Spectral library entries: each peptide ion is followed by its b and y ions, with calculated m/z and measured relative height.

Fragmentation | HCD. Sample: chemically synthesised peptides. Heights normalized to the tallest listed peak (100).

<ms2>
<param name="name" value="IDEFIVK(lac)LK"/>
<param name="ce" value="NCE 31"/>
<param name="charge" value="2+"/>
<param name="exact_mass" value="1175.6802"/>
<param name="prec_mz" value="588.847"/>
<mz>147.113 229.118 260.197 280.194 336.736 358.161 459.253 460.313 505.229 532.305 559.381 618.313 672.465 819.534 948.576 1030.582 1063.603</mz>
<rel>41 100 24 1 1 28 15 55 15 2 76 2 33 25 31 1 29</rel>
<ion>"y1" "b2" "y2" "y4(2+)" "y5(2+)" "b3" "b7(2+)" "y3" "b4" "y8(2+)" "y4" "b5" "y5" "y6" "y7" "b8" "y8"</ion>
</ms2>

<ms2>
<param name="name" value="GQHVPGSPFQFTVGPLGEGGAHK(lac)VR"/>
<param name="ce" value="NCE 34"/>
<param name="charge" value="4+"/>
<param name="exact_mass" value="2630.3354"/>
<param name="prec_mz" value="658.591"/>
<mz>175.119 186.087 228.138 247.145 260.137 274.187 306.185 323.146 332.164 380.690 398.219 398.725 417.226 422.215 454.225 463.246 474.303 491.757 518.254 519.267 548.299 576.289 591.788 596.825 611.362 625.336 663.321 674.870 682.399 725.394 739.421 796.442 798.928 862.958 907.442 925.485 982.506 1035.501 1095.591 1182.569 1192.643 1249.665 1348.733 1449.781</mz>
<rel>24 3 2 2 3 8 2 34 2 14 6 9 2 46 9 5 11 31 7 6 10 2 4 56 18 100 21 26 9 18 14 55 9 3 13 19 77 10 20 2 16 26 4 3</rel>
<ion>"y1" "b2" "y5(3+)" "y6(3+)" "b5(2+)" "y2" "y4(2+)" "b3" "b7(2+)" "b8(2+)" "y11(3+)" "y7(2+)" "y12(3+)" "b4" "b9(2+)" "y8(2+)" "y3" "y9(2+)" "b10(2+)" "b5" "y10(2+)" "b6" "b11(2+)" "y11(2+)" "y4" "y12(2+)" "b7" "y13(2+)" "y5" "y14(2+)" "y6" "y7" "y15(2+)" "y16(2+)" "b9" "y8" "y9" "b10" "y10" "b11" "y11" "y12" "y13" "y14"</ion>
</ms2>

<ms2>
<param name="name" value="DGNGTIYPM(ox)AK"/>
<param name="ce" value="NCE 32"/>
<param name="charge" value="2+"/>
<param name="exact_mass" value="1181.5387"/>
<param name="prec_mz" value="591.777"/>
<mz>147.113 173.056 218.150 287.099 313.154 344.120 365.185 369.696 420.220 445.168 462.238 558.252 625.301 721.315 738.385 839.433 896.455 965.403</mz>
<rel>33 23 10 6 2 10 9 2 8 4 100 4 45 4 27 7 13 1</rel>
<ion>"y1" "b2" "y2" "b3" "y5(2+)" "b4" "y3" "y6(2+)" "y7(2+)" "b5" "y4" "b6" "y5" "b7" "y6" "y7" "y8" "b9"</ion>
</ms2>

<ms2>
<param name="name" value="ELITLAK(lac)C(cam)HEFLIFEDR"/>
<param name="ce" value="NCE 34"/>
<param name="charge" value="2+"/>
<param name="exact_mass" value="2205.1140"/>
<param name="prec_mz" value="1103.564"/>
<mz>175.119 243.134 290.146 566.257 679.341 707.855 939.493 1068.536 1205.595</mz>
<rel>100 69 25 32 14 14 21 17 20</rel>
<ion>"y1" "b2" "y2" "y4" "y5" "b11(2+)" "y7" "y8" "y9"</ion>
</ms2>

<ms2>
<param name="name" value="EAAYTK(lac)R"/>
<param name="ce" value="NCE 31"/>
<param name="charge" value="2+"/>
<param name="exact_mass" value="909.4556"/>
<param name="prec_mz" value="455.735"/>
<mz>175.119 201.087 272.124 320.177 355.695 375.235 476.283 639.346 710.383 736.351 781.420</mz>
<rel>60 15 6 10 2 19 100 37 34 1 5</rel>
<ion>"y1" "b2" "b3" "y4(2+)" "y5(2+)" "y2" "y3" "y4" "y5" "b6" "y6"</ion>
</ms2>

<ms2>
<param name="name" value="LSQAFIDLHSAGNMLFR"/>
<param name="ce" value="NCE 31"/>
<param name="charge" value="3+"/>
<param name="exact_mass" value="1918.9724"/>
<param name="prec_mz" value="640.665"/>
<mz>175.119 201.123 218.139 322.187 329.182 400.219 435.271 516.756 547.287 573.298 630.811 660.372 737.376 760.888 775.398 796.406 808.413 860.435 873.438 895.445 903.951 1025.542 1032.504 1145.588 1260.615 1354.675 1373.699 1520.768</mz>
<rel>77 100 17 6 26 2 14 65 6 15 15 2 13 12 4 18 32 6 5 59 28 2 34 18 16 8 8 2</rel>
<ion>"y1" "b2" "y3(2+)" "y2" "b3" "b4" "y3" "y9(2+)" "b5" "y10(2+)" "y11(2+)" "b6" "y6" "y13(2+)" "b7" "y14(2+)" "y7" "y15(2+)" "b16(2+)" "y8" "y16(2+)" "b9" "y9" "y10" "y11" "b13" "y12" "y13"</ion>
</ms2>

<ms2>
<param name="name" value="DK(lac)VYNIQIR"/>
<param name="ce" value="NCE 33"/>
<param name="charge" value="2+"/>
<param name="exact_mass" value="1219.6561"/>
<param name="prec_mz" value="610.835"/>
<mz>175.119 288.203 316.150 403.208 415.219 416.262 467.237 529.346 578.282 643.389 692.325 805.409 806.452 905.520</mz>
<rel>17 5 58 1 17 11 1 9 1 24 1 1 100 79</rel>
<ion>"y1" "y2" "b2" "b6(2+)" "b3" "y3" "b7(2+)" "y4" "b4" "y5" "b5" "b6" "y6" "y7"</ion>
</ms2>

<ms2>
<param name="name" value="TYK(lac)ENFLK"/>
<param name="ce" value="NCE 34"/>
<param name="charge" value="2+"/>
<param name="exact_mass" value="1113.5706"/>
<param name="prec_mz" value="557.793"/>
<mz>147.113 260.197 261.158 265.118 407.265 507.269 521.308 650.351 850.467 1013.530</mz>
<rel>64 33 14 13 8 10 21 38 100 11</rel>
<ion>"y1" "y2" "y4(2+)" "b2" "y3" "y7(2+)" "y4" "y5" "y6" "y7"</ion>
</ms2>